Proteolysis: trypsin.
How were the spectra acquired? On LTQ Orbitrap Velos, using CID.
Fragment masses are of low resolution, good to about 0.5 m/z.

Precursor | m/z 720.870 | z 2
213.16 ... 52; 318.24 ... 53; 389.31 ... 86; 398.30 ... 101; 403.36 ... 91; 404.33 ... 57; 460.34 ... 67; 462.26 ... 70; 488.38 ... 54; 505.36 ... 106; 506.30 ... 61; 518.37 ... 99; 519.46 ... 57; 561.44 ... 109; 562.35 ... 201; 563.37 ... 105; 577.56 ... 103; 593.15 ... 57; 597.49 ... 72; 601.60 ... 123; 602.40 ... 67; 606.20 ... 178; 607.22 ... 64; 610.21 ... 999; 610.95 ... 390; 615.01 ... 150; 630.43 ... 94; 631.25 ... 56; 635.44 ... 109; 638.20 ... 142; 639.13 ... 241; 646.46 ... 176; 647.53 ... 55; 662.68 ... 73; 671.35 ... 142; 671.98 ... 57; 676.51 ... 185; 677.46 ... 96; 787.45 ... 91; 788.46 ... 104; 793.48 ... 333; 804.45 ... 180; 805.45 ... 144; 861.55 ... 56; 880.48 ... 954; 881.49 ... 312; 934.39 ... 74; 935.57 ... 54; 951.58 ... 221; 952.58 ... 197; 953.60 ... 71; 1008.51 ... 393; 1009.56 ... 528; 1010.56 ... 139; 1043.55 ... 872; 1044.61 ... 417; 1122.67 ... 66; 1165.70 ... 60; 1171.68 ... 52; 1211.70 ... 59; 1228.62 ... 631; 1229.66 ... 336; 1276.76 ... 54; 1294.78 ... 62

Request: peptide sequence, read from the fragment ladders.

The uncharged mass of the precursor at m/z 720.870 (2+) is 1439.725 Da.

y ladder, read from the C-terminal end, beginning with water plus a proton (19.018):
y 389.31: +370.29 = residues not identified by this step
y 518.37: +129.06 = E
y 646.46: +128.09 = K/Q
y 793.48: +147.02 = F
y 880.48: +87.00 = S
y 1043.55: +163.07 = Y
y 1171.68: +128.13 = K/Q
y 1228.62: +56.94 = G
The whole peptide (MH+) lies 212.11 above the last y ion, matching a gap that could be D + P, or L/I + V

b series, N-terminal residue first, counted from a proton (1.007):
b2 213.16: +212.15 = a gap that could be D + P, or L/I + V
b4 398.30: +185.14 = a gap that could be A + N, or G + K/Q
b5 561.44: +163.14 = Y
b 1165.70: +604.26 = residues not identified by this step
b 1294.78: +129.08 = E
What is left from the last b ion to MH+ less water: 127.94 = K/Q

b 1165.70 plus y 389.31 differs from the neutral mass plus two protons by 113.27 = L/I

Reading, N- to C-terminus: <212.15>G(K/Q)YSF(K/Q)ELE(K/Q) (unresolved stretches are given as masses). Any L could be I.

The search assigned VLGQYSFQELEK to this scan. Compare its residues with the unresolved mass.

VL weighs 212.152, for the gap of 212.15.
Its calculated mass is 1439.730 Da, and the precursor gives 1439.725.

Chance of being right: 0.99
Annotated peaks: 880.48 y7+; 1043.55 y8+; 1228.62 y10+; 1044.61 y8+ isotope; 1229.66 y10+ isotope; 793.48 y6+; 881.49 y7+ isotope; 646.46 y5+; 615.01 y10++; 671.35 y11++; 561.44 b5+; 577.56 y9-H2O++; 398.30 b4+; 518.37 y4+; 630.43 b6-H2O+; 389.31 y3+; 1294.78 b11+; 1165.70 b10+; 1211.70 y10-NH3+; 647.53 y5+ isotope; 1276.76 b11-H2O+; 1171.68 y9+; 213.16 b2+